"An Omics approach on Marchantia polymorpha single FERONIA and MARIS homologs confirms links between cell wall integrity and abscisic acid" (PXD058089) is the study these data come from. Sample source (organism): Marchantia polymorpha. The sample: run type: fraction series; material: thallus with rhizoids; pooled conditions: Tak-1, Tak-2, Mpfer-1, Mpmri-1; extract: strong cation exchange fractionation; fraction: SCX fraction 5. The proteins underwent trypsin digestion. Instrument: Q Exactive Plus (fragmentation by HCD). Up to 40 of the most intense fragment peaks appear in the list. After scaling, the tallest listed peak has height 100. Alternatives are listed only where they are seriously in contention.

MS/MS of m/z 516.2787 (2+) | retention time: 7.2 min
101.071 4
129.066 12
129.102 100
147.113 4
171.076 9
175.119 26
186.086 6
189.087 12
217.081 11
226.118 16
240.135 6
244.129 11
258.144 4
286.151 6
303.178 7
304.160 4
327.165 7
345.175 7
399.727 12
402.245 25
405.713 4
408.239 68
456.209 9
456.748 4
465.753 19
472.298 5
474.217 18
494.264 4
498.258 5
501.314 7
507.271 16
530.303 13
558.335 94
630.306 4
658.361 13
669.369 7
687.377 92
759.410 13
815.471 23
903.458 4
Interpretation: TDKEGVVQR (confidence 99%)
Calculated mass: 1030.5407 Da
Precursor error: +2.1 ppm
Explained intensity: 70%
Bond coverage: 8 of 8
Neutral mass: 1030.543 Da
Order not fixed by the main ion series: none
Fragment assignments:
imm Q 101.071
y1 175.119
a2 189.087
b2 217.081
internal KE-H2O 240.135
internal DK 244.129
internal KE 258.144
y2-NH3 286.151
y2 303.178
b3-H2O 327.165
b3 345.175
y7-NH3++ 399.727
y3 402.245
y7++ 408.239
b4-H2O 456.209
y8-H2O++ 456.748
y8++ 465.753
b4 474.217
y4 501.314
parent-H2O++ 507.271
y5 558.335
b6 630.306
y6-H2O 669.369
y6 687.377
y7 815.471
Another precursor seems to contribute: AGGSTQQNIR/2 at m/z 516.26, with b2 129.066, b3 186.086, y4 530.303, y5 658.361, y6 759.410, y8 903.458